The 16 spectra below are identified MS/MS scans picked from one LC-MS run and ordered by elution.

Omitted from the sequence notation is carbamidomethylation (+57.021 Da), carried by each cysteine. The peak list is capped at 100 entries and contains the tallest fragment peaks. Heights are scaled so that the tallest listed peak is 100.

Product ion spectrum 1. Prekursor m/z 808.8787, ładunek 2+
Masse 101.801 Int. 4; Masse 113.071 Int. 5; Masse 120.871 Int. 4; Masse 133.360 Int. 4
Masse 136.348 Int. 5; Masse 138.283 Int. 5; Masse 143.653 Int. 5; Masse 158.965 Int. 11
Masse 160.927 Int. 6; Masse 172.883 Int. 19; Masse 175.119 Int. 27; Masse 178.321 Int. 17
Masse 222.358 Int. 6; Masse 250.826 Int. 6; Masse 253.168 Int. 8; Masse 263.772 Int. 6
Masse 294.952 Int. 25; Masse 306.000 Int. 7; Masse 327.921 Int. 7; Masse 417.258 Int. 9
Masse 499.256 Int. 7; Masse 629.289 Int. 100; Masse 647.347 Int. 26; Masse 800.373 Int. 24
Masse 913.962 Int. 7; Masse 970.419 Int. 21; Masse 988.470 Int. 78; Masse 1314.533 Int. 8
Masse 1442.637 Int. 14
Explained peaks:
175.12  y1
253.17  b2-NH3
417.26  y3
629.29  b5
647.35  y5
800.37  parent-NH3^2+
970.42  b8
988.47  y8
1442.64  b12
First choice: IRDEDPEDTENKR
Match confidence: 90%
Other contenders: -
Precursor error: -0.6 ppm | Matched intensity: 65%

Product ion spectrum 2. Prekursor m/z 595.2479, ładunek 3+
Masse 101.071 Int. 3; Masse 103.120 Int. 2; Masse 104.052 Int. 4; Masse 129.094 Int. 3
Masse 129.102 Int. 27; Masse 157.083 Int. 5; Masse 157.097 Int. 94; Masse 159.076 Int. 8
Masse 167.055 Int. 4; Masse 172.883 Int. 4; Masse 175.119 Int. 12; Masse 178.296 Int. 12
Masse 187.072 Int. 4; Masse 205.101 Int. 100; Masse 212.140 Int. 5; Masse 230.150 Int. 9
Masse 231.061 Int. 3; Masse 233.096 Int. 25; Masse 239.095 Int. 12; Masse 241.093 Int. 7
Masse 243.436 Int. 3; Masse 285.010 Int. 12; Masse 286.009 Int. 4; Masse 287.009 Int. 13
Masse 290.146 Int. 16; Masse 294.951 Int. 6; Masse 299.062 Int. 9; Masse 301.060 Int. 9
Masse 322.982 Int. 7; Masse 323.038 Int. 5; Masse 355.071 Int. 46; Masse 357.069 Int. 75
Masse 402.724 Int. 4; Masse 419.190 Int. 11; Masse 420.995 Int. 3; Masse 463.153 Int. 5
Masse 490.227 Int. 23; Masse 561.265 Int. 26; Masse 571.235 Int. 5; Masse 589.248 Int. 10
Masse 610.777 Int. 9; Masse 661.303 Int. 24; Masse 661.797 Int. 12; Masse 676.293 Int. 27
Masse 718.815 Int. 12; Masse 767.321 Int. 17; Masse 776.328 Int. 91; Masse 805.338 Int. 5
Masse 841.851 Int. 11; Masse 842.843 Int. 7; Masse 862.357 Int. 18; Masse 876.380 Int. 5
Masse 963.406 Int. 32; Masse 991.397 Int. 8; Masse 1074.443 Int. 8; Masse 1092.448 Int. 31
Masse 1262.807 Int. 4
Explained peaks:
104.05  imm(M)
159.08  internal-TG
175.12  y1
187.07  internal-GE
205.10  a2
212.14  internal-TK-H2O
230.15  internal-TK
231.06  internal-DD
233.10  b2
290.15  y2
419.19  y3
463.15  b4
490.23  y4
561.27  y5
589.25  parent-H2O^3+
610.78  y11^2+
661.30  y12^2+
676.29  y6
718.82  y13^2+
767.32  y14-H2O^2+
776.33  y14^2+
805.34  y7
841.85  y15^2+
862.36  y8
963.41  y9
1074.44  y10-H2O
1092.45  y10
First choice: TMDDTKETGEDAAEDR
Match confidence: 99%
Other contenders: -
Precursor error: +0.3 ppm | Matched intensity: 57%

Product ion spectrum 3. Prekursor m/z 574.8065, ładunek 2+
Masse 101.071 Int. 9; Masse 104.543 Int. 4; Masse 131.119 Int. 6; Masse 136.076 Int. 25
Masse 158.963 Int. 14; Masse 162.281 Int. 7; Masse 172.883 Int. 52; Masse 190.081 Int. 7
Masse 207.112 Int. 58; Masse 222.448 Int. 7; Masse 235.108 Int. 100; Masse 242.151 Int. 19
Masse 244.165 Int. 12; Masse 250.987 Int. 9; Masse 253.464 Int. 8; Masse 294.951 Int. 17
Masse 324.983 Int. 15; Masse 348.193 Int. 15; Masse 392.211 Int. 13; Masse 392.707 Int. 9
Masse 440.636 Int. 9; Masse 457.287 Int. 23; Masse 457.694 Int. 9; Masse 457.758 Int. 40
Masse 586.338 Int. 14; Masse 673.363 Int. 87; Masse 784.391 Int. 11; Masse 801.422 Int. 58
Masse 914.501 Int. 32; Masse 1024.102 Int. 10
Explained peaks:
101.07  imm(Q)
136.08  imm(Y)
207.11  a2
235.11  b2
242.15  internal-LQ
244.17  y2
348.19  b3
392.21  y7-H2O^2+
392.71  y7-NH3^2+
457.29  y4
457.76  y8^2+
586.34  y5
673.36  y6
784.39  y7-NH3
801.42  y7
914.50  y8
First choice: AYLQSEGRPK
Match confidence: 99%
Other contenders: -
Precursor error: -0.1 ppm | Matched intensity: 75%

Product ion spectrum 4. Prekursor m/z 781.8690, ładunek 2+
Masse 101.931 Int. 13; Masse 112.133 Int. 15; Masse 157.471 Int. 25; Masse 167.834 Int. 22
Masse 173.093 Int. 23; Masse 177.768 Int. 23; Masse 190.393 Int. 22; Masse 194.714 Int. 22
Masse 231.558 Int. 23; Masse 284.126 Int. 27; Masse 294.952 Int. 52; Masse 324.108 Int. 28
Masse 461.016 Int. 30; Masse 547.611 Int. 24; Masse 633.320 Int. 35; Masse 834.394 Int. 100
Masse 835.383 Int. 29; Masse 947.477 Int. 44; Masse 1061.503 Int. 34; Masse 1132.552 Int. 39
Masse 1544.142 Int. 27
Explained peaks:
173.09  b2
284.13  b3-H2O
633.32  y5
834.39  y7
947.48  y8
1061.50  y9
1132.55  y10
First choice: ATEEANLSNEQQTK
Match confidence: 90%
Other contenders: -
Precursor error: +0.9 ppm | Matched intensity: 46%

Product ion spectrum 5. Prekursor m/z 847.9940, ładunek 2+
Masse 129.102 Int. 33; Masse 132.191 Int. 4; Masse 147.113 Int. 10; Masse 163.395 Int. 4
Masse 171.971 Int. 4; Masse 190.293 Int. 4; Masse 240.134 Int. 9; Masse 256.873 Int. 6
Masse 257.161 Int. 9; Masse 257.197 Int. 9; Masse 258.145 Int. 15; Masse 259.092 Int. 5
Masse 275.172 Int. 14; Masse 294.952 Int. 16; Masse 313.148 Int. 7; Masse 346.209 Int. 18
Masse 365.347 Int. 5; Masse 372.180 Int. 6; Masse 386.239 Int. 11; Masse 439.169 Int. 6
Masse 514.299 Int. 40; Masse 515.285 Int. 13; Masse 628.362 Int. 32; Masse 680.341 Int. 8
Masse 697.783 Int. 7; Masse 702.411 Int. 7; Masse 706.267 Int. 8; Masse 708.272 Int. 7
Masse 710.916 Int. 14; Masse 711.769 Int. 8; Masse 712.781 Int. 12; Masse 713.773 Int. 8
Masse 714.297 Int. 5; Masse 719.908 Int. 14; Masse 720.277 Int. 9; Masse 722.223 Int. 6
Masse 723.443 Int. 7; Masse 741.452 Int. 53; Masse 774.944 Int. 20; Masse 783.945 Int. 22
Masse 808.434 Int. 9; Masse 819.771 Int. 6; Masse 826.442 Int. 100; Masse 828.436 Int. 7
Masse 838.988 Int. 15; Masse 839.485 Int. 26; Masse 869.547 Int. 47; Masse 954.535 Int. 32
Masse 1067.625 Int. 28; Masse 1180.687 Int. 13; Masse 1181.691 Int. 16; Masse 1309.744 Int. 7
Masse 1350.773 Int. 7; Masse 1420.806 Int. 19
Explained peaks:
129.10  y1-H2O
147.11  y1
240.13  internal-PAA
257.16  y2-H2O
257.20  b2
258.15  y2-NH3
259.09  internal-EE
275.17  y2
346.21  y3
386.24  b3
514.30  y5
515.29  b4
628.36  b5
710.92  b13^2+
719.91  y13^2+
723.44  b6-H2O
741.45  b6
774.94  b14^2+
783.95  y14^2+
808.43  y8-H2O
826.44  y8
838.99  parent-H2O^2+
839.49  parent-NH3^2+
869.55  b7
954.54  y9
1181.69  b10
1309.74  y12
1420.81  b13
First choice: KKEELLKPTNPAAQK
Match confidence: 99%
Other contenders: -
Precursor error: +0.5 ppm | Matched intensity: 75%

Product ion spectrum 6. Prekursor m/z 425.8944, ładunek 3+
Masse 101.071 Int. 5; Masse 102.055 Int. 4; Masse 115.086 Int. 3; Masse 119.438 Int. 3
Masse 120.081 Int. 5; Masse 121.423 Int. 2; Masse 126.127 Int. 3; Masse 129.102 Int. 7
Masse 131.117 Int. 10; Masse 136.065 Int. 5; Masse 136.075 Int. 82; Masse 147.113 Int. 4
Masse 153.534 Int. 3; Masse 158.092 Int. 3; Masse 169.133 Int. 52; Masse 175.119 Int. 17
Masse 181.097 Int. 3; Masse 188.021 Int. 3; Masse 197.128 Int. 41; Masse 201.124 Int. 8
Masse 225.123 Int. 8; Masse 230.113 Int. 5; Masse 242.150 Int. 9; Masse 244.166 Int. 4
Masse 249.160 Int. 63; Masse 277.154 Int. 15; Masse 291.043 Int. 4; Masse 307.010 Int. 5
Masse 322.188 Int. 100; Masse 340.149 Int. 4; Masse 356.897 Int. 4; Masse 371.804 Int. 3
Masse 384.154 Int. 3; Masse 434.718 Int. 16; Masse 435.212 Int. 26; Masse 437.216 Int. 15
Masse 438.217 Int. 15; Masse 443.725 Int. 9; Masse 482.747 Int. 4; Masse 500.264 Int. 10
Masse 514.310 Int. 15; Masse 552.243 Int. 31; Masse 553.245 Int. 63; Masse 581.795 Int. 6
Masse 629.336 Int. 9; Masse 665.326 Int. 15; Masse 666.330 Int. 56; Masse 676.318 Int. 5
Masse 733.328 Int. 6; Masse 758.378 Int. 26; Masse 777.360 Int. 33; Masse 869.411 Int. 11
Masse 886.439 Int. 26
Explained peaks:
101.07  imm(Q)
102.06  imm(E)
129.10  y1-H2O
136.08  imm(Y)
147.11  y1
244.17  y2
249.16  a2
277.15  b2
434.72  y7-H2O^2+
435.21  y7-NH3^2+
443.73  y7^2+
500.26  y8^2+
514.31  y4
581.80  y9^2+
629.34  y5
758.38  y6
869.41  y7-NH3
886.44  y7
First choice: LYIQEDNRPK
Match confidence: 99%
Other contenders: -
Precursor error: -0.4 ppm | Matched intensity: 38%

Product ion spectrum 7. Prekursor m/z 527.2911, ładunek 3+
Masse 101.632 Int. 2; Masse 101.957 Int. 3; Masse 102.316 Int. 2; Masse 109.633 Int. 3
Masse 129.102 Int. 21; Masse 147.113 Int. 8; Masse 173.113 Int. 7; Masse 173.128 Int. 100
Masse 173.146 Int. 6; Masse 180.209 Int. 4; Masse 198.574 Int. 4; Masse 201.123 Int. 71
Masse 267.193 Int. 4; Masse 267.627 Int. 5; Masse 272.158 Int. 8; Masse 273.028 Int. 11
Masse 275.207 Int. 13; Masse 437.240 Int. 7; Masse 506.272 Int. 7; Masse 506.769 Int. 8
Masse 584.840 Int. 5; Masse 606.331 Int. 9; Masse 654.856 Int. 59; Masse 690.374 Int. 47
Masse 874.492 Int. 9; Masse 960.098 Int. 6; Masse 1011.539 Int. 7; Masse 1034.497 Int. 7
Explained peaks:
129.10  y1-H2O
147.11  y1
173.13  a2
201.12  b2
272.16  b3
275.21  y2
506.27  y8^2+
506.77  y8^2+ 13C
606.33  y10^2+
654.86  y11^2+
690.37  y12^2+
1011.54  y8
First choice: SLAPSIHGHEYIKK
Match confidence: 99%
Other contenders: -
Precursor error: -0.2 ppm | Matched intensity: 81% | Protein's organism: Xenopus laevis

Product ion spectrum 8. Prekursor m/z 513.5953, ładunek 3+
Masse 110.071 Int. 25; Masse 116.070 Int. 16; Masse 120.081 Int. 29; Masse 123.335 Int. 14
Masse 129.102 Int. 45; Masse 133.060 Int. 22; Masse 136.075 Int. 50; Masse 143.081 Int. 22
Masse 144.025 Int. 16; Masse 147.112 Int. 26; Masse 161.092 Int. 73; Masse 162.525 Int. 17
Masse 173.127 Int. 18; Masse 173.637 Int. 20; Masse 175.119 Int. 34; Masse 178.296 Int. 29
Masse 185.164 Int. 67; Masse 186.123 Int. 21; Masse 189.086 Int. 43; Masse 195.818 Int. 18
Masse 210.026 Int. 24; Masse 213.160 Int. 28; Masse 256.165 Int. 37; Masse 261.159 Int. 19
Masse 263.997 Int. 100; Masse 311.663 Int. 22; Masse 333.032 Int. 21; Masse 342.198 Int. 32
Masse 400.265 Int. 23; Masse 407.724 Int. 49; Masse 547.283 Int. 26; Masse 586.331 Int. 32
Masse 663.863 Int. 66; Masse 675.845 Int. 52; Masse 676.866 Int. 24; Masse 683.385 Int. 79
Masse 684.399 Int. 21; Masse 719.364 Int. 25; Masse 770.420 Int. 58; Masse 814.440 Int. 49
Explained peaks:
110.07  imm(H)
161.09  a2
175.12  y1
189.09  b2
342.20  y6^2+
547.28  y9^2+
586.33  y5
675.85  y12^2+
683.39  y6
719.36  y13^2+
770.42  y7
First choice: TSSAVWHSPPLSNR
Match confidence: 99%
Other contenders: -
Precursor error: +0.2 ppm | Matched intensity: 34%

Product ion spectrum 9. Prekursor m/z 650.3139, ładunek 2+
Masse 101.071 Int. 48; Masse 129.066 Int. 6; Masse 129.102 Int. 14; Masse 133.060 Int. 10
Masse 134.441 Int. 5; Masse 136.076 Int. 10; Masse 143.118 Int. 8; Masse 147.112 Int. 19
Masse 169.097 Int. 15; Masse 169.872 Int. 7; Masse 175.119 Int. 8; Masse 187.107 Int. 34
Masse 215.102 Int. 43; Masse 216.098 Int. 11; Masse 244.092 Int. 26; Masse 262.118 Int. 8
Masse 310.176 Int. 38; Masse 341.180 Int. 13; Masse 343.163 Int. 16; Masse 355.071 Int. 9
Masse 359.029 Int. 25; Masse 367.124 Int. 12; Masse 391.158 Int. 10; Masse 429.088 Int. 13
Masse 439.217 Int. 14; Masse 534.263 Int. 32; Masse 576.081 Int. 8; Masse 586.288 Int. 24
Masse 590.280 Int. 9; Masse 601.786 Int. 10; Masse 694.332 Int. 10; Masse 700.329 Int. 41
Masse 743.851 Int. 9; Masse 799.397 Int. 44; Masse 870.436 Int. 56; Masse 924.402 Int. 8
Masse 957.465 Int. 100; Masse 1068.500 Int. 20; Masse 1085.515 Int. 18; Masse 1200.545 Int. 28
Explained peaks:
101.07  imm(Q)
129.10  y1-H2O
136.08  imm(Y)
147.11  y1
187.11  a2
215.10  b2
216.10  internal-QS
244.09  internal-DQ
262.12  internal-NF
310.18  y2
343.16  b3
391.16  internal-NFE
439.22  y3
534.26  y9-H2O^2+
586.29  y4
700.33  y5
799.40  y6
870.44  y7
957.47  y8
1068.50  y9-NH3
1085.52  y9
1200.55  y10
First choice: VDQSAVNFEYK
Match confidence: 99%
Other contenders: -
Precursor error: -0.8 ppm | Matched intensity: 78%

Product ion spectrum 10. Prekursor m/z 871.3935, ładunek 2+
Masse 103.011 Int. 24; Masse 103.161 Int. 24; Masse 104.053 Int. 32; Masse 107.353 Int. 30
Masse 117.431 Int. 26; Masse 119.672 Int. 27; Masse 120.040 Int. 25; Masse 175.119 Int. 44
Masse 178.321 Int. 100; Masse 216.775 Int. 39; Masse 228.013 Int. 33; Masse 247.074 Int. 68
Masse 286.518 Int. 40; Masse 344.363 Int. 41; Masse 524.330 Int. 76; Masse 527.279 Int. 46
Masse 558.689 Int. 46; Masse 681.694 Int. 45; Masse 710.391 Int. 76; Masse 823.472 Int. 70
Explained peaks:
104.05  imm(M)
175.12  y1
247.07  b2
524.33  y4
710.39  y6
823.47  y7
First choice: MDADNDQEIADHVLR
Match confidence: 90%
Other contenders: -
Precursor error: -0.7 ppm | Matched intensity: 40% | Protein's organism: Xenopus laevis

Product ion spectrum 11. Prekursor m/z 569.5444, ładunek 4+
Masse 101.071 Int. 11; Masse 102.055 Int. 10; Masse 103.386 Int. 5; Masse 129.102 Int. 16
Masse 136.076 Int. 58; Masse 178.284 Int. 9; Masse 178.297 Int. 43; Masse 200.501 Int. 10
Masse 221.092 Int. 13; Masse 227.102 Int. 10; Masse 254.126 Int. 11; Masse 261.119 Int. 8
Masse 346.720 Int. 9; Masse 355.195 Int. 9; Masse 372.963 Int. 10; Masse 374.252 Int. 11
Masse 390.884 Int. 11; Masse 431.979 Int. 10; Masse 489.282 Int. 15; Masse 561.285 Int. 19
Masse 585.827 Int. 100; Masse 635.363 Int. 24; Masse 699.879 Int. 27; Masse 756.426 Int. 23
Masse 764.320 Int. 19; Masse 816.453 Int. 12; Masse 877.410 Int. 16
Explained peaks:
101.07  imm(Q)
102.06  imm(E)
136.08  imm(Y)
221.09  b2
227.10  internal-PE
355.20  internal-PEK
374.25  y3
390.88  y10^3+
489.28  y4
585.83  y10^2+
635.36  y11^2+
699.88  y12^2+
756.43  y13^2+
764.32  b7
816.45  y7
877.41  b8
First choice: YGAQQDTIEVPEKDLVDKAR
Match confidence: 90%
Other contenders: -
Precursor error: -0.3 ppm | Matched intensity: 71% | Protein's organism: Xenopus laevis

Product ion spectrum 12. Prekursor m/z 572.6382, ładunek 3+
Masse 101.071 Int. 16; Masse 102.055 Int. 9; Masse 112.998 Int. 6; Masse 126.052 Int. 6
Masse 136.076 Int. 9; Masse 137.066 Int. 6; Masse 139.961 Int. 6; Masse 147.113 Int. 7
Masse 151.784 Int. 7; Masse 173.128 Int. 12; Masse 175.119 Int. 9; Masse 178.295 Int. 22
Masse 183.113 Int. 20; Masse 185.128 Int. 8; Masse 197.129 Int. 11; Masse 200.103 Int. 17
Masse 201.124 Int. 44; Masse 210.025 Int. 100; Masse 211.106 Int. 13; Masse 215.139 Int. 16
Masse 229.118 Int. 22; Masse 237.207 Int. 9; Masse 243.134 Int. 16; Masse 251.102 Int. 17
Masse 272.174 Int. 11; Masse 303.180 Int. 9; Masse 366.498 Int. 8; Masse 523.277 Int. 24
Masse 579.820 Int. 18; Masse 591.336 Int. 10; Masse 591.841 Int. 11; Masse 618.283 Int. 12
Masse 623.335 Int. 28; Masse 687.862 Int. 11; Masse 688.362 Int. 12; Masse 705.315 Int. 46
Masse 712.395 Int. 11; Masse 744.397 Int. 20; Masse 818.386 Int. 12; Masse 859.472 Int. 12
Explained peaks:
102.06  a1
175.12  y1
201.12  a2
211.11  b2-H2O
229.12  b2
272.17  y2
523.28  y9^2+
579.82  y10^2+
591.34  y11-CH4SO^2+
591.84  y11-CH4SO^2+ 13C
623.34  y11^2+
687.86  y12^2+
688.36  y12^2+ 13C
712.40  y13-CH4SO^2+
744.40  y13^2+
First choice: EVLESLGEVM(ox)VNKPR
Match confidence: 99%
Other contenders: -
Precursor error: +0.2 ppm | Matched intensity: 38%

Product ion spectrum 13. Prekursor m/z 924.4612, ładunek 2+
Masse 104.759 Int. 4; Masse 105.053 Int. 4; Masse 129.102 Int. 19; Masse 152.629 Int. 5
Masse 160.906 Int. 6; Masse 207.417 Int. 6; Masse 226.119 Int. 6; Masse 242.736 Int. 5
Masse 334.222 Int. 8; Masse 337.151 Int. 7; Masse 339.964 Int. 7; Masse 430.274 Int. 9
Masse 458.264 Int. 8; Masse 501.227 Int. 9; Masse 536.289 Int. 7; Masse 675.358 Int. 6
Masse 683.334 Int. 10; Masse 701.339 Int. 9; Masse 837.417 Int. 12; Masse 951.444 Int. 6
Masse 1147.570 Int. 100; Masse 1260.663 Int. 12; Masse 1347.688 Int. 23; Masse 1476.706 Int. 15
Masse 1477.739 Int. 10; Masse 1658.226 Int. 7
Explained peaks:
430.27  y4
501.23  b4
683.33  b6-H2O
701.34  b6
837.42  y7
951.44  y8
1147.57  y10
1260.66  y11
1347.69  y12
1476.71  y13
First choice: ENKESLPVNYEDLAAR
Match confidence: 90%
Other contenders: -
Precursor error: +0.9 ppm | Matched intensity: 64% | Protein's organism: Xenopus laevis

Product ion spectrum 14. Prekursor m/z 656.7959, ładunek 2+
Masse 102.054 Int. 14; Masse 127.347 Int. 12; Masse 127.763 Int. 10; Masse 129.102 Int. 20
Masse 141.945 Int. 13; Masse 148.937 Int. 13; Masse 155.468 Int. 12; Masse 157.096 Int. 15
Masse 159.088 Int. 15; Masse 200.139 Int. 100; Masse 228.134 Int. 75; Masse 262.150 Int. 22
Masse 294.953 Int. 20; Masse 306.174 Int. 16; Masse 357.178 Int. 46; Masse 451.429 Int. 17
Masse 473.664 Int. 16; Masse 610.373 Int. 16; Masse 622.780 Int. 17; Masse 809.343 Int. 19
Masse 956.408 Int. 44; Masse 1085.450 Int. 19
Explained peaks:
102.05  imm(E)
200.14  a2
228.13  b2
262.15  y2
357.18  b3
809.34  y7
956.41  y8
1085.45  y9
First choice: NLEFGIDM(ox)DSR
Match confidence: 90%
Other contenders: -
Precursor error: +0.6 ppm | Matched intensity: 61%

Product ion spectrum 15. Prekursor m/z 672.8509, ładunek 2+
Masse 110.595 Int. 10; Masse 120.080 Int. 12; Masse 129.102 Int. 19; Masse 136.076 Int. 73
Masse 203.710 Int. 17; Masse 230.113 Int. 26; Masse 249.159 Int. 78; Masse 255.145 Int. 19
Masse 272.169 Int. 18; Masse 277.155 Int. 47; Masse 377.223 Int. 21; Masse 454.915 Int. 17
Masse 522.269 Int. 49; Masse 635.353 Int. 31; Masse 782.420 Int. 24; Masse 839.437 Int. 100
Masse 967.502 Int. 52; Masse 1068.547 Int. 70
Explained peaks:
120.08  imm(F)
136.08  imm(Y)
230.11  internal-TQ
249.16  a2
255.15  y2-NH3
272.17  y2
277.16  b2
522.27  y4
635.35  y5
782.42  y6
839.44  y7
967.50  y8
1068.55  y9
First choice: LYTQGFISYPR
Match confidence: 99%
Other contenders: -
Precursor error: -0.1 ppm | Matched intensity: 88%

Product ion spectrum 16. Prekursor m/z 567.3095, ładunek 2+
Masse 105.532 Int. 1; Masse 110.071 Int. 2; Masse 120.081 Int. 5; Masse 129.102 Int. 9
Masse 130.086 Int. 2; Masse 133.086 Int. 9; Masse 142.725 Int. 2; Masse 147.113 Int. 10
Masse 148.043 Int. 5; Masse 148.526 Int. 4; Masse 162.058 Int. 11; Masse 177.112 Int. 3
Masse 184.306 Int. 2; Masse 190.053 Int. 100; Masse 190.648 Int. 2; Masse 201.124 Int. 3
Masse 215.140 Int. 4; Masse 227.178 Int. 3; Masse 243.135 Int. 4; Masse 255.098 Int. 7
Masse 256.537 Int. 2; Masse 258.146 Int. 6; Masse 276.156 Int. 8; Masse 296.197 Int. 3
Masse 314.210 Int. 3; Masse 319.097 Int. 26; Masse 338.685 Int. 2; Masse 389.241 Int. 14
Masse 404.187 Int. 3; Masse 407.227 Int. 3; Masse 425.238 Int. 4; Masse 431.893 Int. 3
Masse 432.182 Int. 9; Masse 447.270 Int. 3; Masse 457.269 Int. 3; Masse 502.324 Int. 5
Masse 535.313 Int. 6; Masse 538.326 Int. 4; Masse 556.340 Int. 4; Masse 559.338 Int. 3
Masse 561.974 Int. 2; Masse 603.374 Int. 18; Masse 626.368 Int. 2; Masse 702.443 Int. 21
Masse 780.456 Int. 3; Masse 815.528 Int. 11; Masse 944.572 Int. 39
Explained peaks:
129.10  y1-H2O
130.09  y1-NH3
147.11  y1
162.06  a1
190.05  b1
201.12  internal-VT
215.14  internal-TI
227.18  internal-IL
243.14  internal-EL
255.10  b2-CH4SO
258.15  y2-H2O
276.16  y2
296.20  internal-LVT-H2O
314.21  internal-LVT
319.10  b2
389.24  y3
404.19  a3
432.18  b3
457.27  internal-TILE
502.32  y4
535.31  parent-CH4SO^2+
603.37  y5
702.44  y6
815.53  y7
944.57  y8
First choice: (ac)-M(ox)ELVTILEK
Match confidence: 99%
Other contenders: -
Precursor error: -0.5 ppm | Matched intensity: 83%

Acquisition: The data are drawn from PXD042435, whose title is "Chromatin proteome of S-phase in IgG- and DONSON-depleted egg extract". The biological source of the sample is Xenopus laevis. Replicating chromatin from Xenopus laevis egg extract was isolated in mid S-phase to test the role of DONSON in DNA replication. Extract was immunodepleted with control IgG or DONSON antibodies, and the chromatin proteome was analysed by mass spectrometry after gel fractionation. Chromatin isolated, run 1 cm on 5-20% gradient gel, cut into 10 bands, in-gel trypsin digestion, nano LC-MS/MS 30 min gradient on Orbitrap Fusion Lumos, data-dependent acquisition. Sample details: material: egg extract replicating chromatin; fraction: band 06. Digestion was done with trypsin. Mass spectrometer used: Orbitrap Fusion Lumos.